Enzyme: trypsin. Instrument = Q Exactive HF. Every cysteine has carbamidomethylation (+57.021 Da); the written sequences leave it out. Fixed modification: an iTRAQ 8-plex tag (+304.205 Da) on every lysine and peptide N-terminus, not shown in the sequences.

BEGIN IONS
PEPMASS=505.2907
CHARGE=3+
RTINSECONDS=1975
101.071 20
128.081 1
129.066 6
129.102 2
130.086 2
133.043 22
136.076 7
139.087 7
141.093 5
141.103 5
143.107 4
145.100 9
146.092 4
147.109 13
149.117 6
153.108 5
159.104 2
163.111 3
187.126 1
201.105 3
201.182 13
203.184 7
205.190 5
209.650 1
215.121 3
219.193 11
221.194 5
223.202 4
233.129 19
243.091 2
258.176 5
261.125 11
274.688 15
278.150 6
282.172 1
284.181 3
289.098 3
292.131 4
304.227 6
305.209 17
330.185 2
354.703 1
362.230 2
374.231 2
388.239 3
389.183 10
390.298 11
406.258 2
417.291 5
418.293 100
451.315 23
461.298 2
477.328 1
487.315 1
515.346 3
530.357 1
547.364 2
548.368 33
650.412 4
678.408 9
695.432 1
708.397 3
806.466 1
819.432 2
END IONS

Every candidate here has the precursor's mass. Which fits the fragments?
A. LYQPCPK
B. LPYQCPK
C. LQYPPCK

B. The counts of b and y ions that match are 7 for A, 9 for B and 5 for C.

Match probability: 99%
Peak identities: 101.071 = immonium Q; 133.043 = immonium C(cam); 136.076 = immonium Y; 274.688 = y2 2+; 305.209 = intact tag; 354.703 = y3 2+; 390.298 = a1; 418.293 = b1; 451.315 = y1; 515.346 = b2; 530.357 = y2-H2O; 548.368 = y2; 650.412 = a3; 678.408 = b3; 708.397 = y3; 806.466 = b4; 819.432 = y4-NH3